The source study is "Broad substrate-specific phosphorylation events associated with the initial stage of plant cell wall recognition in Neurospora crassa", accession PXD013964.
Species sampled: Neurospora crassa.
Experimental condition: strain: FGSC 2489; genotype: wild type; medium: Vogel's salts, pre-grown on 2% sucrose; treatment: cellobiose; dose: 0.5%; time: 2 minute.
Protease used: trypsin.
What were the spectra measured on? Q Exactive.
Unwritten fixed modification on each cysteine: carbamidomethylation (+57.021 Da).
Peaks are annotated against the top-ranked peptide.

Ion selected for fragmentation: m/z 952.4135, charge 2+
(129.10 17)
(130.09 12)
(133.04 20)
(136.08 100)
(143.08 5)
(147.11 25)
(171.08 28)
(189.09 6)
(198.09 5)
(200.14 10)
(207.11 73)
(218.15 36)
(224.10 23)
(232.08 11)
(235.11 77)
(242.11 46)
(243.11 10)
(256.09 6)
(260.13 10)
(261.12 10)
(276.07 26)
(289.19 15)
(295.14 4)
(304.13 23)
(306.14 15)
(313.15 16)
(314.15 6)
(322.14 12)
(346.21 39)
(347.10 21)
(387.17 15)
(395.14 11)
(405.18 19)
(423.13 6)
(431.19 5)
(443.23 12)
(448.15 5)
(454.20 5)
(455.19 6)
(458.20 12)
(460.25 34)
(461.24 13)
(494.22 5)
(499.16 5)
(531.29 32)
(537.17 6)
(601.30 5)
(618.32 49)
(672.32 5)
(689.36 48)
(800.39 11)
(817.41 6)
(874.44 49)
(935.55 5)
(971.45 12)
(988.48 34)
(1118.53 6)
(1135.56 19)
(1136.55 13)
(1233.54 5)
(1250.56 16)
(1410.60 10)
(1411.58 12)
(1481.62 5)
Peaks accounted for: 136.08 immonium Y, 235.11 b2, 207.11 a2, 618.32 y7, 874.44 y10, 689.36 y8, 242.11 int. AST-H2O, 346.21 y4, 218.15 y2, 460.25 y5, 988.48 y11, 531.29 y6, 171.08 int. ST-H2O, 276.07 int. CD, 147.11 y1, 304.13 b3-H2O, 347.10 int. ACD, 133.04 immonium C(cam), 1135.56 y12, 405.18 b4-H2O, 129.10 y1-H2O, 289.19 y3, 322.14 b3, 130.09 y1-NH3, 443.23 y5-NH3, 232.08 int. AC, 800.39 y9-NH3, 200.14 y2-H2O, 260.13 int. AST, 243.11 int. ANG, 1410.60 y14, 314.15 int. ANGA, 1118.53 y12-NH3, 423.13 int. CDF, 537.17 int. CDFN, 817.41 y9, 189.09 int. ST, 448.15 int. TACD, 143.08 int. AA, 601.30 y7-NH3
Possible identities:
1. YASTACDFNGQASANGAAK | secure, 99%
PTMs: only the fixed ones | Calculated monoisotopic mass: 1902.8166 Da | Precursor error: -2.2 ppm | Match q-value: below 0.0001 | Taxon: Neurospora crassa